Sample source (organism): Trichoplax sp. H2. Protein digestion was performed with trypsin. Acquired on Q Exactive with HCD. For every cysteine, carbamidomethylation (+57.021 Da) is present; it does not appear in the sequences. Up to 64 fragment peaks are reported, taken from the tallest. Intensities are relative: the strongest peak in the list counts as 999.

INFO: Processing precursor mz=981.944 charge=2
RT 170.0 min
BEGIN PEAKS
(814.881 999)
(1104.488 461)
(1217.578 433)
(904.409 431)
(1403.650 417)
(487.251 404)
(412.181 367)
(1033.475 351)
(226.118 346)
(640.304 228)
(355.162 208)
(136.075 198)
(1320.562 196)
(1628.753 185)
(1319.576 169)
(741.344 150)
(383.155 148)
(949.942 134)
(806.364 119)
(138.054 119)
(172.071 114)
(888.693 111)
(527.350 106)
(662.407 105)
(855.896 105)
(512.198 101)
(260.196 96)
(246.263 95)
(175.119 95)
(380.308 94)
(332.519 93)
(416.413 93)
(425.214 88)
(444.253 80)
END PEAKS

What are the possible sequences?
GNYPQGEIAEYTGSASYR (99%)

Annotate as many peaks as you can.
136.075 -> imm. Y, 172.071 -> b2, 175.119 -> y1, 226.118 -> int(PQ), 412.181 -> int(PQGE), 425.214 -> y3, 640.304 -> y6, 806.364 -> y15-NH3++, 814.881 -> y15++, 904.409 -> y8, 1104.488 -> y10, 1217.578 -> y11, 1403.650 -> y13, 1628.753 -> y15

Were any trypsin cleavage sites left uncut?
Zero.

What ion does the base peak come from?
m/z 814.881 is due to y15++, that is, the last 15 residues (PQGEIAEYTGSASYR), charge 2+.

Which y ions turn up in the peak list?
y1, y3, y6, y8, y10, y11, y13 and y15.

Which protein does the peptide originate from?
Methionine aminopeptidase 2 (TRIADDRAFT_61709, B3SBR5, Trichoplax adhaerens), residues 138 to 155; the same sequence is also encoded elsewhere (other genes: 1).